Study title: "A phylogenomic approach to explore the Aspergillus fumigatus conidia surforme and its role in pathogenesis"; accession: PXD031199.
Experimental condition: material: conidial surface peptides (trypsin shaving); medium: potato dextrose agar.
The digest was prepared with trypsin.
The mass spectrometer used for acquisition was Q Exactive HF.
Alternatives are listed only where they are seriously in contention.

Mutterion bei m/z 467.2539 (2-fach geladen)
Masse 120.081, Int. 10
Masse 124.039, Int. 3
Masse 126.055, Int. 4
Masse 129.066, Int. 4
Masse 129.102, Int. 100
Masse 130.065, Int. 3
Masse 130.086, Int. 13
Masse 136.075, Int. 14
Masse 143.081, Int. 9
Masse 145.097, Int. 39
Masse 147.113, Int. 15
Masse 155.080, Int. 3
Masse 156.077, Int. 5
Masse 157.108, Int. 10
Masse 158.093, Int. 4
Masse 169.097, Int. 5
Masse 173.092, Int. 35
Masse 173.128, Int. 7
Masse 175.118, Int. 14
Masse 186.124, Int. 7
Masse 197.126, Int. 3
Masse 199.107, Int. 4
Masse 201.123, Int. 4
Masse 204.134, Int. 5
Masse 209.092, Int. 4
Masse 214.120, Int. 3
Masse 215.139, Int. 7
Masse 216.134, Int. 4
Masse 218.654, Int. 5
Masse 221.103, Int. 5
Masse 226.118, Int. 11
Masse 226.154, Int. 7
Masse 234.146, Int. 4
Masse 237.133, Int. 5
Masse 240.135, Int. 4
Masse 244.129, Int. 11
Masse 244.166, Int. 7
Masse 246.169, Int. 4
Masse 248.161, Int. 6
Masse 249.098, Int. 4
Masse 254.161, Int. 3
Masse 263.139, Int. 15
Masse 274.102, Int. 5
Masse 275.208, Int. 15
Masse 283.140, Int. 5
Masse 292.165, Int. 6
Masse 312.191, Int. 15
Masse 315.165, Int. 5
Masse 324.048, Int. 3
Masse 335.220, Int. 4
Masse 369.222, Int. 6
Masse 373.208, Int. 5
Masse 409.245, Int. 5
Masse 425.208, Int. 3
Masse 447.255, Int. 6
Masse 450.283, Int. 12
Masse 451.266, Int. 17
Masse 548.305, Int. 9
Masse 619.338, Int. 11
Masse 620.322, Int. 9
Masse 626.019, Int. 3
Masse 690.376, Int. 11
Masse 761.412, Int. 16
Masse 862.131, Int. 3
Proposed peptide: TAAAATGDKK
Assignment confidence: secure
Chemical formula: C38H68N12O15
Calculated mass: 932.4927 Da
Precursor mass error: +0.6 ppm
Explained intensity: 52%
Bond coverage: 7 of 9
Protein: Histone H2B (htb1, Q4WWC5)
Protein positions: 32-41
Stretches of unproven order: T1-A2, G7-D8
Peak annotations:
y1-H2O: 129.10
y1-NH3: 130.09
a2: 145.10
y1: 147.11
b2-H2O: 155.08
b2: 173.09
internal-AAA: 214.12
a3: 216.13
b3-H2O: 226.12
b3: 244.13
internal-TGD: 274.10
y2: 275.21
b4: 315.17
y3-NH3: 373.21
y4: 447.26
y5: 548.31
y6: 619.34
y7: 690.38
y8: 761.41